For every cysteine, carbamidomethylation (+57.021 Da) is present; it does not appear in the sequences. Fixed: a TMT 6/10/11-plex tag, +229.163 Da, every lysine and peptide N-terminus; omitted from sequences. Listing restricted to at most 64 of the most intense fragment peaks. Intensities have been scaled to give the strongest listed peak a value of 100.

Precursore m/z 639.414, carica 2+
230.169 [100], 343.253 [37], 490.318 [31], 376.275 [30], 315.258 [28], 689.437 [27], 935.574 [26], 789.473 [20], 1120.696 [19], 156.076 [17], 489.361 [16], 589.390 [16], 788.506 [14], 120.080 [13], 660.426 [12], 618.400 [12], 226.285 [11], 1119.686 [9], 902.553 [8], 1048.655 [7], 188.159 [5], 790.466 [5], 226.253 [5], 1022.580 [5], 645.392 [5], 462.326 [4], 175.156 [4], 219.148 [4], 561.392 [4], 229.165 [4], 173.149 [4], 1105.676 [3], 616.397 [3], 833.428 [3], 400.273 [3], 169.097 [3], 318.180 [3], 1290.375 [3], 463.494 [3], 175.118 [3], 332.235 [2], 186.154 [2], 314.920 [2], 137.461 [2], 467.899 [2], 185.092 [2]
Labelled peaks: 376.275 = y1+, 489.361 = y2+, 618.400 = y3+, 689.437 = y4+, 788.506 = y5+, 935.574 = y6+, 343.253 = b1+, 490.318 = b2+, 589.390 = b3+, 660.426 = b4+, 789.473 = b5+, 902.553 = b6+, 315.258 = a1+, 462.326 = a2+, 561.392 = a3+, 318.180 = internal-FVA, 120.080 = imm F, 230.169 = whole tag
Best match: IFVAELK (confidence 99%)
Formula: C56[13C]8H106N10[15N]2O14
Backbone bonds with an ion: 6 of 6
Source protein: 3'-5' exoribonuclease HELZ2 (HELZ2, Q9BYK8)
Residues: 1473-1479
Precursor neutral mass: 1276.813 Da
Order taken from the database: none

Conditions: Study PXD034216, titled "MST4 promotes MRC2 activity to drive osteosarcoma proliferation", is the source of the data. The sample under study is from Homo sapiens. Sample details: strain: SaOS-2; material: osteosarcoma cells; tmt mix: MST4 overexpression and empty vector control, three replicates each. The peptides result from digestion with trypsin. Instrument = Orbitrap Fusion; fragmentation = HCD.